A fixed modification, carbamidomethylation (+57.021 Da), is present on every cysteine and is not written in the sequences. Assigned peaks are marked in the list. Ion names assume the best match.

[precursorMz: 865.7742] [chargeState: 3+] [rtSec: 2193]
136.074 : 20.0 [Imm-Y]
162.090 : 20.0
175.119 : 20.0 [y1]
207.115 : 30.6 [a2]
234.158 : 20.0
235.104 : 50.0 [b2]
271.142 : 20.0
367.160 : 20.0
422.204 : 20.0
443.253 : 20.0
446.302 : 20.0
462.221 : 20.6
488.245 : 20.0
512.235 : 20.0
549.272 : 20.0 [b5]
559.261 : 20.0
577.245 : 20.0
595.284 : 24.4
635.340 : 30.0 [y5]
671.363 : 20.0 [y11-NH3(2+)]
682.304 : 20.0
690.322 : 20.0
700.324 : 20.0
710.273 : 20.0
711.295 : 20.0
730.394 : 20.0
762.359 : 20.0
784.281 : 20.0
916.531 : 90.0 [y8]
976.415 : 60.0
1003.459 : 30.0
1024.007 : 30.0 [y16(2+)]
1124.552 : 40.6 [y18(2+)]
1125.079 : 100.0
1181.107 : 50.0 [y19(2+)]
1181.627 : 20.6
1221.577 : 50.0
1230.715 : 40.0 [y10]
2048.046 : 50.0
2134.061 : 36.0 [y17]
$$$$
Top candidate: SFINSSQYFYQWKPLAFELAR
Chance of being right: 90%
PTMs: none | Theoretical neutral mass: 2594.2958 Da | Precursor mass error: +1.9 ppm | Cleavages seen: 8 of 20 | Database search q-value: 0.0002 | Neutral mass: 2594.301 Da

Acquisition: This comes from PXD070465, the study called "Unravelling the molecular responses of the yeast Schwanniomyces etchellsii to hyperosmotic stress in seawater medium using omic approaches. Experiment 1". Recorded for this sample: organism: Schwanniomyces etchellsii; strain: CECT 11406; material: yeast cells. Digested with trypsin. Spectrometer: TripleTOF 6600+.